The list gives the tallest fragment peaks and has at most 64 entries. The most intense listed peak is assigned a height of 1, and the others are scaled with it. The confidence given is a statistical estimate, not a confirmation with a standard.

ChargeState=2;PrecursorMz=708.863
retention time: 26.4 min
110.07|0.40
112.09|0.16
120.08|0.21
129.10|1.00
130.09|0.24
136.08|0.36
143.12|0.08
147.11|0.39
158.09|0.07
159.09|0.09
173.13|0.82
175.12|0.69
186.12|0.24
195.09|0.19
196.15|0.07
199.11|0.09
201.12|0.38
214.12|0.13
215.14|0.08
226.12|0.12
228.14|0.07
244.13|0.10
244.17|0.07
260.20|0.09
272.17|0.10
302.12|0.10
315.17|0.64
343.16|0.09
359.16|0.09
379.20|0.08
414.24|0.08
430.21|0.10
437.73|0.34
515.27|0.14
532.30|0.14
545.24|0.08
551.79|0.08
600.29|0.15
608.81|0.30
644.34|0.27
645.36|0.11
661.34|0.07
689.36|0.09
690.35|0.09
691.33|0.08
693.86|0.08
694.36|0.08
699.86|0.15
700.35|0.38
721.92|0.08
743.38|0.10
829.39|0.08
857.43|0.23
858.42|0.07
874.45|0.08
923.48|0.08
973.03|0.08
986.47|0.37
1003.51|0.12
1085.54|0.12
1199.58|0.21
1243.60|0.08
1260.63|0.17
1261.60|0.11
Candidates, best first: {"SINVENVESNRR": "confident, 99%"}
Modified residues: none; Calculated mass: 1415.7117 Da; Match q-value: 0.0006; Termini: one end was not made by the enzyme; Order taken from the database: S1-I2, N6-V7, S9-R11
Fragment matches:
imm. R-NH3 112.09
y1-NH3 158.09
a2 173.13
y1 175.12
internal-NV-CO 186.12
b2 201.12
internal-NV 214.12
internal-IN 228.14
b3 315.17
internal-NVE 343.16
b4 414.24
y7 2+ 437.73
y4-NH3 515.27
y4 532.30
y9 2+ 551.79
y10-NH3 2+ 600.29
y10 2+ 608.81
y5 661.34
prec-H2O 2+ 699.86
prec-NH3 2+ 700.35
y6-NH3 743.38
y7-NH3 857.43
y7 874.45
y8-NH3 986.47
y8 1003.51
y9-NH3 1085.54
y10-NH3 1199.58

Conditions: Proteolysis: trypsin. Frag. method: HCD.